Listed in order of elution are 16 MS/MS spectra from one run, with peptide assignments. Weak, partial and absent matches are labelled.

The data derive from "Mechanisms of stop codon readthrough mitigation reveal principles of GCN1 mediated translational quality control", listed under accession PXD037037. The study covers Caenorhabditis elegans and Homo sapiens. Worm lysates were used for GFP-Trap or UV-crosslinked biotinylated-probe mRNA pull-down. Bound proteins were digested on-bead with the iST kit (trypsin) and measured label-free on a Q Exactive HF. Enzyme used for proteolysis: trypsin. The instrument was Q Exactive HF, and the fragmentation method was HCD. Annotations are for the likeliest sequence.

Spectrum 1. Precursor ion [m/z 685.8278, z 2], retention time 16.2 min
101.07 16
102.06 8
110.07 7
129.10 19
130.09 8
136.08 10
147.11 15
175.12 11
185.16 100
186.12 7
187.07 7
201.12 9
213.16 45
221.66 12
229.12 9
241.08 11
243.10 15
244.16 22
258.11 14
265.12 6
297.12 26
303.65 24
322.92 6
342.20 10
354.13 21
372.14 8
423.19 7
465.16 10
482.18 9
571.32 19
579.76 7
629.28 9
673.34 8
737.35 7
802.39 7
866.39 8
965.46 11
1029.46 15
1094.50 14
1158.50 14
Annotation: y1 +K = 147.11, y3 +M[Oxidation]E = 423.19, y5 +K[Carbamidomethyl]E = 737.35, y6 +E = 866.39, y7 +Y = 1029.46, y8 +E = 1158.50, y8++ = 579.76, y9++ +V = 629.28, b2 +IV = 213.16, b3 +E = 342.20, y1-H2O = 129.10, y1-NH3 = 130.09, y7-CH4SO = 965.46, y8-CH4SO = 1094.50, b6-NH3 = 802.39, a2 = 185.16, int(VE-CO) = 201.12, int(VE) = 229.12, imm(E) = 102.06, imm(Y) = 136.08
Assignment: IVEYEK[Carbamidomethyl]EM[Oxidation]EK - likely, 70% / something unlisted - long shot, 30%
Observed mass: 1369.641 Da

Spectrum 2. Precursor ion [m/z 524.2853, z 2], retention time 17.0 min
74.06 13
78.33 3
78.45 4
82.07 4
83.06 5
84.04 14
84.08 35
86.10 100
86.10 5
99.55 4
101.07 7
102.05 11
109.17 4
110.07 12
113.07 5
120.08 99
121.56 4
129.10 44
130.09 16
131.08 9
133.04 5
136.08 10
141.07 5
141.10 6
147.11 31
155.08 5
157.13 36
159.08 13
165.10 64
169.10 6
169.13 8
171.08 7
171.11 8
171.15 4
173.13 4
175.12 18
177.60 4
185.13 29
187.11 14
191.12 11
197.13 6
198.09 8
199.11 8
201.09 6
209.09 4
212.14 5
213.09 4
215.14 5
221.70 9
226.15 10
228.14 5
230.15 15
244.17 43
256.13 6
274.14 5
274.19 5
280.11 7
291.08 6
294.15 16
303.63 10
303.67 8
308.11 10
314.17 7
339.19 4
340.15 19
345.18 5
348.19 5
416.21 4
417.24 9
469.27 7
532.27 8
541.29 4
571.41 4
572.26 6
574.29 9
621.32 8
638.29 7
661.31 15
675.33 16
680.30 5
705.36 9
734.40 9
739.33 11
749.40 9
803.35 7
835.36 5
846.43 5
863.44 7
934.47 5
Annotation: y1 +K = 147.11, y3 +SN = 348.19, y5 +SK[Carboxymethyl] = 621.32, y6 +L = 734.40, y7 +E = 863.44, y8 +A = 934.47, b2 +LA = 185.13, b3 +E = 314.17, y1-H2O = 129.10, y1-NH3 = 130.09, y7-NH3 = 846.43, a2 = 157.13, imm(E-H2O) = 84.04, imm(K-NH3) = 84.08, imm(L/I) = 86.10, imm(E) = 102.05
Assignment: LAELSK[Carboxymethyl]SNK - likely, 75% / something unlisted - long shot, 25%
Observed mass: 1046.556 Da

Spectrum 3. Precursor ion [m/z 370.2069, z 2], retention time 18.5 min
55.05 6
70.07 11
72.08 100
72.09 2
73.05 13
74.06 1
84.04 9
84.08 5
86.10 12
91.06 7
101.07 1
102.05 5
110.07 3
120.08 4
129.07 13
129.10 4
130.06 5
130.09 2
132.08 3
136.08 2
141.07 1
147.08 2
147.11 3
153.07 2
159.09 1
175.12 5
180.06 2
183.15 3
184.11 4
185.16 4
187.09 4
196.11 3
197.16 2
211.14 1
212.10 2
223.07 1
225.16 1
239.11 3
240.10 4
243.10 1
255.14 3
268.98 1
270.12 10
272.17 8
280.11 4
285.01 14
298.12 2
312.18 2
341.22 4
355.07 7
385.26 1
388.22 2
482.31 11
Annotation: y1 +K = 147.11, y4 +PSG = 388.22, b2 +TH = 239.11, y1-H2O = 129.10, y1-NH3 = 130.09, a1 = 74.06, imm(P) = 70.07, imm(K-NH3) = 84.08, imm(L/I) = 86.10, imm(H) = 110.07
Assignment: THIPSGK - long shot, 20% / DAAPLPR - long shot, 10% / something unlisted - likely, 70%
Different peptides fit this precursor.
Observed mass: 738.399 Da

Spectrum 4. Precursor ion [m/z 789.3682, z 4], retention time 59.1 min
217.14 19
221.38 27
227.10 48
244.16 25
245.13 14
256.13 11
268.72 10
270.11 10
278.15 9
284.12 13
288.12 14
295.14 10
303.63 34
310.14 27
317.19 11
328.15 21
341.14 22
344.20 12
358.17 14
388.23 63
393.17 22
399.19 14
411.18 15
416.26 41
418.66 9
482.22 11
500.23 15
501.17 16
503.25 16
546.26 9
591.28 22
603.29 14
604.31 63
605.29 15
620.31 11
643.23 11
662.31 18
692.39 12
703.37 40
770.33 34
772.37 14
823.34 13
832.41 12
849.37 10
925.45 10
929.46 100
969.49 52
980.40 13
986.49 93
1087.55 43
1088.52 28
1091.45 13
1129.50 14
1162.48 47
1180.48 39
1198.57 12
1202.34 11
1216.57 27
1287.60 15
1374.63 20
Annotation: y3 +AAR = 317.19, y4 +A = 388.23, y5 +D = 503.25, y6 +T = 604.31, y7 +V = 703.37, y8 +E = 832.41, y9 +P = 929.46, y10 +G = 986.49, y11 +T = 1087.55, y12 +E = 1216.57, y13 +A = 1287.60, y14 +S = 1374.63, b3 +EAS = 288.12, b12 = 1180.48, y12-H2O = 1198.57, b3-H2O = 270.11, b4-H2O = 341.14, b5-H2O = 501.17, b11-H2O = 1091.45, b12-H2O = 1162.48, int(PE) = 227.10, int(TGP) = 256.13, int(GPE) = 284.12, int(PET-H2O) = 310.14, int(PET) = 328.15, int(PETTA) = 500.23
Assignment: EASAC[Carbamidomethyl]PGHVEAAPETTAVSAETGPEVTDAAAR isolated at M+2 - very likely, 90%
Explained intensity: 58%
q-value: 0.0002
Taxon: Homo sapiens
Observed mass: 3153.444 Da (M+2 peak)
Order not fixed by the main ion series: E1-S3, A4-A12, P13-V18, A30-R32

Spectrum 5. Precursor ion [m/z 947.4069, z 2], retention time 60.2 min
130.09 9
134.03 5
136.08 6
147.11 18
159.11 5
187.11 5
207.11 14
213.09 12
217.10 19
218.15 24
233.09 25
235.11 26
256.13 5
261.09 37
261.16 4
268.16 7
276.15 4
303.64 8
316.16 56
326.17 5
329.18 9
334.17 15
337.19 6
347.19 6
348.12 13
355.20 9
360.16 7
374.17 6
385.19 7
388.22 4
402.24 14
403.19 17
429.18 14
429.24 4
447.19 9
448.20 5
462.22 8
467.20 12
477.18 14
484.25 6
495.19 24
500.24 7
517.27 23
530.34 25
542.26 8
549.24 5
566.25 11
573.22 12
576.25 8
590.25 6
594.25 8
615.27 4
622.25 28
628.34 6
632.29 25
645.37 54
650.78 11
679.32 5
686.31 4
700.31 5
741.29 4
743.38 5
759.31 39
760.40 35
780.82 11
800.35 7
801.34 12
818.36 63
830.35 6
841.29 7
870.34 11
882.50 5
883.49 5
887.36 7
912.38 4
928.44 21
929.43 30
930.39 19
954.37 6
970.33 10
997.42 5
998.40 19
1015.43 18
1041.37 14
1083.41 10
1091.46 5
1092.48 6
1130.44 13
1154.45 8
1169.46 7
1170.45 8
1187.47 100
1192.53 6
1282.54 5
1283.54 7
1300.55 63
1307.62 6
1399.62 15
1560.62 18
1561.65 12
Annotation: no assignments
Assignment: not identified
Observed mass: 1892.799 Da

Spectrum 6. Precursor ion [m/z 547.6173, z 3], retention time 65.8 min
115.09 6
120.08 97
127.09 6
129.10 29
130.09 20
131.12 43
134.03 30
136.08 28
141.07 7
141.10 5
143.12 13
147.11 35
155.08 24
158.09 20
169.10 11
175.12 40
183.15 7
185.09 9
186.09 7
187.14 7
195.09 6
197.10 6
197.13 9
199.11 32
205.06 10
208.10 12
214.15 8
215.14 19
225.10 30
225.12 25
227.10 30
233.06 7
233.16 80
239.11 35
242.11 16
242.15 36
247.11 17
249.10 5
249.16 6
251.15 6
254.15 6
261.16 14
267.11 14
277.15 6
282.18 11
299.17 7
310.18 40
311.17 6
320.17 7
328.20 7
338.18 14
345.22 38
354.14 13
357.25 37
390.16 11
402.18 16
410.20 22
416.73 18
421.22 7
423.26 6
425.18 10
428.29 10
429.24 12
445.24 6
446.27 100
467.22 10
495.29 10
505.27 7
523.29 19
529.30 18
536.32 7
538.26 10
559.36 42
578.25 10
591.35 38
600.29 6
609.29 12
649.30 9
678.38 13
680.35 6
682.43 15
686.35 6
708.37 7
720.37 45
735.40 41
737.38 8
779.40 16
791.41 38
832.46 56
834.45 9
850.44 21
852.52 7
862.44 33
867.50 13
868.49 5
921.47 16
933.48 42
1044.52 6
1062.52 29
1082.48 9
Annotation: no assignments
Assignment: no confident match
Observed mass: 1639.830 Da

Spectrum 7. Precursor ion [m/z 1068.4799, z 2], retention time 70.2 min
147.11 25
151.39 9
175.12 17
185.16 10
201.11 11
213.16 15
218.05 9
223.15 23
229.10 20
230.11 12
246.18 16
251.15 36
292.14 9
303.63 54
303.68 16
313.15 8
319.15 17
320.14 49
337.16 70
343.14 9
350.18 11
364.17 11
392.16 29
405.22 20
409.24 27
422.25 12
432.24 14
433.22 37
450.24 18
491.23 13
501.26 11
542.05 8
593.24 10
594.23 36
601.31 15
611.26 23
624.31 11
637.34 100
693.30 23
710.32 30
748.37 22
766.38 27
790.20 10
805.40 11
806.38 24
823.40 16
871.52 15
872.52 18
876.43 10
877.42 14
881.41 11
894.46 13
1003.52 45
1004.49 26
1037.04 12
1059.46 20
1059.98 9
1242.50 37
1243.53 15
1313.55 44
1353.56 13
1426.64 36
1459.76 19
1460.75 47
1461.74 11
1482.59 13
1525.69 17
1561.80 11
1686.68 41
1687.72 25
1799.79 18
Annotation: no assignments
Assignment: none found
Observed mass: 2134.945 Da

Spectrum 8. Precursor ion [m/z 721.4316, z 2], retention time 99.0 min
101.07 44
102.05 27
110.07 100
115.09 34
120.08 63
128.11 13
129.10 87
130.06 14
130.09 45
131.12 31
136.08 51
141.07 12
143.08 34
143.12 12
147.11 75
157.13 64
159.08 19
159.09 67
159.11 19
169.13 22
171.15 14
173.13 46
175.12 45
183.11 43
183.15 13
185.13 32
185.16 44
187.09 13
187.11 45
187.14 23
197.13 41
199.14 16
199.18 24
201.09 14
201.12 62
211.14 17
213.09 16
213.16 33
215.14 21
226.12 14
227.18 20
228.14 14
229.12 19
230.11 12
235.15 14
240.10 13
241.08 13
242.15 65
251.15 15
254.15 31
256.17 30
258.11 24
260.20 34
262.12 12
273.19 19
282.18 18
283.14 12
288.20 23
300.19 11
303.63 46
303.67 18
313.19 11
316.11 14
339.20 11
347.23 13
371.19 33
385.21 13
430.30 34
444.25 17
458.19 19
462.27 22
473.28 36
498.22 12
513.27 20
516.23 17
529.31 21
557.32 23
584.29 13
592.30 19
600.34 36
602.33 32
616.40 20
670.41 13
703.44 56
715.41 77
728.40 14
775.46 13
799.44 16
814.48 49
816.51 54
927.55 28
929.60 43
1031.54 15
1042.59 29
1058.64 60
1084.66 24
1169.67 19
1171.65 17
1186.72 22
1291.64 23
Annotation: y1 +K = 147.11, y2 +I = 260.20, y4 +GL = 430.30, y5 +K[Carboxymethyl] = 616.40, y6 +S = 703.44, y7 +L = 816.51, y8 +L = 929.60, y9 +E = 1058.64, b2 +AA = 143.08, b3 +L = 256.17, b5 +QE = 513.27, y1-H2O = 129.10, y1-NH3 = 130.09, y10-NH3 = 1169.67, a2 = 115.09, int(ALQ) = 313.19, int(LQE) = 371.19, imm(Q) = 101.07, imm(E) = 102.05
Assignment: AALQELLSK[Carboxymethyl]GLIK - likely, 75% / something unlisted - long shot, 25%
Observed mass: 1440.849 Da

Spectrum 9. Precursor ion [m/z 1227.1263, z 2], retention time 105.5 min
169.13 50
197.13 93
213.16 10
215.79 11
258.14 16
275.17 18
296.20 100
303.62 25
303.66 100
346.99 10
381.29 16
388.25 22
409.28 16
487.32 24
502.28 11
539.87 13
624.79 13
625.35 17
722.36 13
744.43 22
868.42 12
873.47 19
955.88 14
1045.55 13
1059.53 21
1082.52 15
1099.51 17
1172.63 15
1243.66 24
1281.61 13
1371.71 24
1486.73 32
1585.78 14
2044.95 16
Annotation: y2 +QK = 275.17, y3 +L = 388.25, y4 +V = 487.32, y6 +EQ = 744.43, y7 +E = 873.47, y8 +W = 1059.53, y9 +L = 1172.63, y10 +A = 1243.66, y11 +Q = 1371.71, y12 +D = 1486.73, y17 = 2044.95, b2 +PV = 197.13, b3 +V = 296.20, b4 +L = 409.28, b6 +TD = 625.35, b8 +DQ = 868.42, b10 +VD = 1082.52, b12 +QA = 1281.61, y2-NH3 = 258.14, b7-H2O = 722.36, a2 = 169.13
Assignment: PVVLTDDQVDQALWEEQVLQK - near certain, 99%
Explained intensity: 69%
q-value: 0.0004
Taxon: Homo sapiens
Observed mass: 2452.238 Da
Order not fixed by the main ion series: P1-V2, T5-D6, D7-Q8, E16-Q17, Q20-K21

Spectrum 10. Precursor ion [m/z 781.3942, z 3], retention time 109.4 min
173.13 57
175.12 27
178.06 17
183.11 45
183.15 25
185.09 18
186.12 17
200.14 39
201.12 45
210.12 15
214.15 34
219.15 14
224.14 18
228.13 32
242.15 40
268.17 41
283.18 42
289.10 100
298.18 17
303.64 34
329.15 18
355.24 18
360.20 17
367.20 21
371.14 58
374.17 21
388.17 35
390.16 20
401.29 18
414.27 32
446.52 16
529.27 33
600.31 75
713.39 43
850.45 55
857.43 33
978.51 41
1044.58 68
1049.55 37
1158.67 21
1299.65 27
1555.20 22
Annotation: y1 +R = 175.12, y3 +D[Dehydrated]G = 329.15, y5 +SI = 529.27, y6 +A = 600.31, y7 +I = 713.39, y8 +H = 850.45, y9 +Q = 978.51, y10 +A = 1049.55, y12 +SY = 1299.65, y16++ = 857.43, b2 +QV = 228.13, b3 +C[Carbamidomethyl] = 388.17, b2-H2O = 210.12, b3-NH3 = 371.14, a2 = 200.14, int(SI-CO) = 173.13, int(SI-H2O) = 183.11, int(SI) = 201.12, int(QL-CO) = 214.15, int(QL) = 242.15, int(LPG) = 268.17, int(C[Carbamidomethyl]Q) = 289.10
Assignment: QVC[Carbamidomethyl]QLPGLFSYAQHIASID[Dehydrated]GR - very likely, 85% / something unlisted - long shot, 15%
Explained intensity: 66%
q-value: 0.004
Taxon: Homo sapiens
Observed mass: 2341.161 Da
Order not fixed by the main ion series: Q1-V2, Q4-L5, P6-F9, S10-Y11, S17-I18, D19-G20

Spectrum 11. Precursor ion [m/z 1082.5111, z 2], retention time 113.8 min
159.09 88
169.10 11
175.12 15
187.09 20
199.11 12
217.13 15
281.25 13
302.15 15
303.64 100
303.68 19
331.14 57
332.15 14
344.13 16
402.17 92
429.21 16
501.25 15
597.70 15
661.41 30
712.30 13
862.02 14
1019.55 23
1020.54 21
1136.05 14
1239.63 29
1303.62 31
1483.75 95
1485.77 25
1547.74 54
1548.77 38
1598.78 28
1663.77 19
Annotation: y1 +R = 175.12, y5 = 661.41, y11 = 1303.62, y13 +PF = 1547.74, b3 +SGW = 331.14, b4 +A = 402.17, b5 +V = 501.25, y9-CH4SO = 1019.55, y11-CH4SO = 1239.63, y13-CH4SO = 1483.75, y14-CH4SO = 1598.78, int(PFG) = 302.15, imm(W) = 159.09
Assignment: SGWAVDPFGYSSTM[Oxidation]PYLLR isolated at M+1 - very likely, 90%
Explained intensity: 59%
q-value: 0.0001
Taxon: Homo sapiens
Observed mass: 2163.008 Da (M+1 peak)
Order not fixed by the main ion series: S1-W3, P7-F8, G9-M14, P15-L18

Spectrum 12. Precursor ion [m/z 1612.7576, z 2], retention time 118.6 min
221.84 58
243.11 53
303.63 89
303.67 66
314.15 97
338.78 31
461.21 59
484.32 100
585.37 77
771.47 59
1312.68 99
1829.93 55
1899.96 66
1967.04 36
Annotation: y4 = 484.32, y5 +T = 585.37, y7 +SV = 771.47, y11 = 1312.68, y17 = 1899.96, b2 +NQ = 243.11, b3 +A = 314.15, b4 +F = 461.21
Assignment: NQAFIEM[Oxidation]NTEEAANTMVNYYTSVTPVLR isolated at M+2 - very likely, 85% / something unlisted - long shot, 15%
Explained intensity: 65%
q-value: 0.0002
Taxon: Homo sapiens
Observed mass: 3223.501 Da (M+2 peak)
Order not fixed by the main ion series: N1-Q2, I5-E11, A12-V17, N18-T21, S22-V23, P25-R28

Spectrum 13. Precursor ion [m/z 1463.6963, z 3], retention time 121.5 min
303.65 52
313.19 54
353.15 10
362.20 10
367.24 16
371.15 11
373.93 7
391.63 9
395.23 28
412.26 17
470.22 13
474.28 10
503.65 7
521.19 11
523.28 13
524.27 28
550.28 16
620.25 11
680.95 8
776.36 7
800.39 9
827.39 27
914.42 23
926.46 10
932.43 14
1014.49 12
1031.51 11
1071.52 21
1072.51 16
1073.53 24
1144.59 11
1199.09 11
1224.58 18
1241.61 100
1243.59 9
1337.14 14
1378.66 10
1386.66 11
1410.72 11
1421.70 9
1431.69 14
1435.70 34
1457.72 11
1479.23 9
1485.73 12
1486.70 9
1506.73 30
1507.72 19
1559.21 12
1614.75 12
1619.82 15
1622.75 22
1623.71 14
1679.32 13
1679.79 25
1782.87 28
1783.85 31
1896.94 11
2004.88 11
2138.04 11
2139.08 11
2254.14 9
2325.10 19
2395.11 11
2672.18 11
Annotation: y3 +SQK = 362.20, y5 +ST = 550.28, y7 +NY = 827.39, y8 +V = 926.46, y9 +F = 1073.53, y11 +PA = 1241.61, y12 +H = 1378.66, y13 +G = 1435.70, y14 +A = 1506.73, y15 +I = 1619.82, y16 +Y = 1782.87, y19 +N[Deamidated]QI = 2139.08, y21 +AD = 2325.10, y24++ +NYA = 1337.14, y25++ +V = 1386.66, y27++ +NA = 1479.23, y28++ +C[Carbamidomethyl] = 1559.21, y31++ +LGA = 1679.79, b3 +QAL = 313.19, b4 +V = 412.26, b8 = 932.43, b9 +V = 1031.51, b10 +L = 1144.59, y11-NH3 = 1224.58, b4-NH3 = 395.23, b5-H2O = 523.28, b5-NH3 = 524.27, b7-NH3 = 800.39, b8-H2O = 914.42, b9-NH3 = 1014.49, b30-NH3++ = 1614.75, prec-H2O+++ = 1457.72, int(EFED) = 521.19
Assignment: QALVEFEDVLGAC[Carbamidomethyl]NAVNYAADN[Deamidated]QIYIAGHPAFVNYSTSQK - toss-up, 50% / QALVEFEDVLGAC[Carbamidomethyl]NAVNYAADNQ[Deamidated]IYIAGHPAFVNYSTSQK - long shot, 15% / QALVEFEDVLGAC[Carbamidomethyl]NAVN[Deamidated]YAADNQIYIAGHPAFVNYSTSQK - long shot, 15% / something unlisted - long shot, 20%
The peaks do not settle the modification site.
Observed mass: 4388.067 Da

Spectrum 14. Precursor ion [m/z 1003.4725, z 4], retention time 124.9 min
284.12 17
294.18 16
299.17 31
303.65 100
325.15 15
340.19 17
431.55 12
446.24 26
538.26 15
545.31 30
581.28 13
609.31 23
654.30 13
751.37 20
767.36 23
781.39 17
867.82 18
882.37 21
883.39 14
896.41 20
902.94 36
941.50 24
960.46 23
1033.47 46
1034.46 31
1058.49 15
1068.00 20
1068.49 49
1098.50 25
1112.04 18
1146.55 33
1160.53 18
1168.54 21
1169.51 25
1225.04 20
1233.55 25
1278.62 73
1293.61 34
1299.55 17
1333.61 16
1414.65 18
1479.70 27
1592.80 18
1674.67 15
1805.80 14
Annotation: y2 +FK = 294.18, y7 = 781.39, y8 +D = 896.41, y9 +H = 1033.47, y10 +L = 1146.55, y11 +F = 1293.61, y12 +W = 1479.70, y13 +L = 1592.80, y15++ +PD = 902.94, y16++ +N[Deamidated] = 960.46, y18++ +TD = 1068.49, y21++ +ENS = 1233.55, y23++ +SI = 1333.61, b4 = 446.24, b5 +V = 545.31, b9 = 941.50, y21-NH3++ = 1225.04, int(GPE) = 284.12, int(VAQ) = 299.17, int(PEI) = 340.19
Assignment: FVAQVGPEIEQFSIENSTDN[Deamidated]PDLWFLHDQNSSAFK - toss-up, 60% / FVAQVGPEIEQFSIEN[Deamidated]STDNPDLWFLHDQNSSAFK - long shot, 20% / something unlisted - long shot, 20%
The peaks do not settle the modification site.
Observed mass: 4009.861 Da

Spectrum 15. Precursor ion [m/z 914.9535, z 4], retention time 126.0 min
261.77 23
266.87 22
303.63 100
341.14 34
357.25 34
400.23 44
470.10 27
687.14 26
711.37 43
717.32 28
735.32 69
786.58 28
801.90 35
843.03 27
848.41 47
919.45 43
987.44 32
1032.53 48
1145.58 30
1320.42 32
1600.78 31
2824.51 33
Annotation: y6 = 735.32, y7 +L = 848.41, y8 +A = 919.45, y9 +L = 1032.53, y6-H2O = 717.32, int(PADG) = 341.14
Assignment: SAAHPGLVEPADGAMPSFLLEQGSM[Oxidation]ILALSDTEQR isolated at M+2 - long shot, 30% / SAAHPGLVEPADGAM[Oxidation]PSFLLEQGSMILALSDTEQR isolated at M+2 - long shot, 30% / something unlisted - toss-up, 40%
The peaks do not settle the modification site.
Observed mass: 3655.785 Da (M+2 peak)

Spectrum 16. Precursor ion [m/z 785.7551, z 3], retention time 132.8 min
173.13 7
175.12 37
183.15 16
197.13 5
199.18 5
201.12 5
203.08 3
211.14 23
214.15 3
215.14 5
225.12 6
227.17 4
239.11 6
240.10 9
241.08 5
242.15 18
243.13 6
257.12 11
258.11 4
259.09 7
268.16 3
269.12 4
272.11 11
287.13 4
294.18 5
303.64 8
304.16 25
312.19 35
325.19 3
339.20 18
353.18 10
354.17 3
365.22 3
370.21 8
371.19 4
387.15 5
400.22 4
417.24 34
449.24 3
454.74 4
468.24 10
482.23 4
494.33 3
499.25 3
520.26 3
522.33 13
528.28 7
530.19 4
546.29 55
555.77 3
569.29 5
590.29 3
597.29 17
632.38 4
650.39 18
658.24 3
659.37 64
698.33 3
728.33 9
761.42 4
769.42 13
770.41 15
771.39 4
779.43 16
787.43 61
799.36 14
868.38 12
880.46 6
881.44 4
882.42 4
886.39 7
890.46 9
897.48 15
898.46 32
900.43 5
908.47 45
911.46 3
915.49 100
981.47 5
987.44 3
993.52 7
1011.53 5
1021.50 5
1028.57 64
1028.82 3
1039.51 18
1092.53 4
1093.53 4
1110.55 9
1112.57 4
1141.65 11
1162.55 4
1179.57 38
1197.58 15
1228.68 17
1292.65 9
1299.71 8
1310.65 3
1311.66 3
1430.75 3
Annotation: no assignments
Assignment: unknown
Observed mass: 2354.243 Da